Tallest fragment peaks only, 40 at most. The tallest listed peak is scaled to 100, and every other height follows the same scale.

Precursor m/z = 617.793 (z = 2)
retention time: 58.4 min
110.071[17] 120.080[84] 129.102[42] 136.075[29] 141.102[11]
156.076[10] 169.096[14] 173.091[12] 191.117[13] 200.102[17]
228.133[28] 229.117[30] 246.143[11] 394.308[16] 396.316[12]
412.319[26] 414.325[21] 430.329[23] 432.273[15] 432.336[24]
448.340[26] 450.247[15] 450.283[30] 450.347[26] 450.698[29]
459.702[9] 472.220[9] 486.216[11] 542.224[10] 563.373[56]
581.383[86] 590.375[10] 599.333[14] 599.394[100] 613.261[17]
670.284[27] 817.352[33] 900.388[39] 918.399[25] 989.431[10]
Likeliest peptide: PPM[+15.9949]EAAGFTAQV (0.99)
PTMs: oxidation on M3 | Molecular formula: C54H83N13O18S | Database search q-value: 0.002 | Precursor neutral mass: 1233.571 Da | Order taken from the database: P1-A5, Q11-V12
Matched peaks: {"246.143": "y2", "542.224": "b5", "613.261": "b6", "670.284": "b7", "817.352": "b8", "918.399": "b9", "989.431": "b10", "228.133": "y2-18", "229.117": "y2-17", "900.388": "b9-18", "200.102": "int. AAG", "120.080": "imm F"}

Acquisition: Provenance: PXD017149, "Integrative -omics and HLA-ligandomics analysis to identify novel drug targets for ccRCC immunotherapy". The sample was taken from Homo sapiens. Recorded for this sample: material: tumor tissue; clinical group: clear cell renal cell carcinoma; extract: HLA class II peptides (Tü39 and L243 immunoprecipitation). Proteolytic digestion was not part of the sample preparation. Recorded with HCD fragmentation (instrument: LTQ Orbitrap).